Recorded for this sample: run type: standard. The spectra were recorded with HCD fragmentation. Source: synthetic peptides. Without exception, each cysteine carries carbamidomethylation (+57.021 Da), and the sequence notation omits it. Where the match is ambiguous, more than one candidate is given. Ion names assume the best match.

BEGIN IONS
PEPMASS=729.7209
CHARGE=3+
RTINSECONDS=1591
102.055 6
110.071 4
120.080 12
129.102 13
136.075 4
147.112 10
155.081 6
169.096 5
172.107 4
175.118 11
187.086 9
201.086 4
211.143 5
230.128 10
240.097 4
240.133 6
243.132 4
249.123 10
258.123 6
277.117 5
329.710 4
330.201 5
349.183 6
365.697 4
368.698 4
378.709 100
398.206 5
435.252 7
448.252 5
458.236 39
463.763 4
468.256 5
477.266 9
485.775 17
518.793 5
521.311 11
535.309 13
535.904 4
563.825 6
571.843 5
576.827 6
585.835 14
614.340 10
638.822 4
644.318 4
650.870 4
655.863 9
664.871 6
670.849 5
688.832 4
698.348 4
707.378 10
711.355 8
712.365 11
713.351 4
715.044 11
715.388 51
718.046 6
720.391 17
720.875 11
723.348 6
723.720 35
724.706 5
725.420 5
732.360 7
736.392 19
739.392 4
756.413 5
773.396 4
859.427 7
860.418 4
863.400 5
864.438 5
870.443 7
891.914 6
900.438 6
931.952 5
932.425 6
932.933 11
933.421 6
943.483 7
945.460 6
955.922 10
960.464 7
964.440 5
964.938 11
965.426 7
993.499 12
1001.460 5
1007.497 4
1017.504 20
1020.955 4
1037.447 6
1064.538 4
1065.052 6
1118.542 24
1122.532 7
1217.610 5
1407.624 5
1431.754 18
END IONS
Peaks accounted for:
y_1: 175.118
y_3: 349.183
y_4: 448.252
y_7++: 365.697
y_8: 859.427
y_9: 960.464
y_10: 1017.504
y_11: 1118.542
y_12: 1217.610
y_14: 1431.754
b_6: 756.413
b_6++: 378.709
b_7++: 435.252
b_8++: 485.775
b_9++: 535.309
b_10++: 585.835
b_11++: 614.340
b_12++: 664.871
b_16++: 870.443
y_7-H2O: 712.365
y_7-NH3: 713.351
y_14-H2O++: 707.378
b_6-NH3: 739.392
b_8-NH3++: 477.266
b_10-H2O++: 576.827
b_12-H2O++: 655.863
b_13-H2O++: 720.391
b_13-NH3++: 720.875
precursor-H2O+++: 723.720
internal PG: 155.081
imm. E: 102.055
Leading candidate: RRSIQDLTVTGTEPGQVSSR - near certain, 99%
Calculated mass: 2186.1404 Da | Precursor mass error: +0.2 ppm | Precursor neutral mass: 2186.141 Da